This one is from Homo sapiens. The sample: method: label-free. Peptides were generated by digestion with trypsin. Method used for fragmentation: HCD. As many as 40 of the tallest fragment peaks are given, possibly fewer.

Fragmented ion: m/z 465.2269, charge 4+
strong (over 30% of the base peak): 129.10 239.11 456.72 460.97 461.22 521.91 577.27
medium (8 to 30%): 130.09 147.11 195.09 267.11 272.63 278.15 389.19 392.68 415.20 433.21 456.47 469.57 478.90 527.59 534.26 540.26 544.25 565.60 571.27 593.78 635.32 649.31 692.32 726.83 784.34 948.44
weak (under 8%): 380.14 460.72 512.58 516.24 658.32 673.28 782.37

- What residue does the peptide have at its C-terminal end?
  K = lysine.

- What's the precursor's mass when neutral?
  The calculation (m/z − 1.00728) × 4 returns 1856.878 Da.

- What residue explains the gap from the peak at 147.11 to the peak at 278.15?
  The match is methionine (M): gap 131.04, residue mass 131.04.

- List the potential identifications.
  - KEREEEFKTHHEMK (firm, 99%)

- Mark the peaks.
  129.10 [y1-H2O] | 130.09 [y1-NH3] | 147.11 [y1] | 239.11 [internal TH] | 267.11 [internal HE] | 272.63 [y4++] | 278.15 [y2] | 389.19 [y3-H2O] | 392.68 [b6-NH3++] | 415.20 [internal ERE] | 460.72 [prec-H2O++++] | 460.97 [prec-NH3++++] | 461.22 [prec-NH3++++ isotope] | 527.59 [b12+++] | 534.26 [y12+++] | 544.25 [y4] | 571.27 [b13+++] | 577.27 [y13+++] | 649.31 [b10-NH3++] | 658.32 [y10++] | 782.37 [y6] | 784.34 [b6-NH3] | 948.44 [b7]

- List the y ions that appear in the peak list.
  y1, y2, y4, y6, y10, y12 and y13.

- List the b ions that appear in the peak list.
  b7, b12 and b13.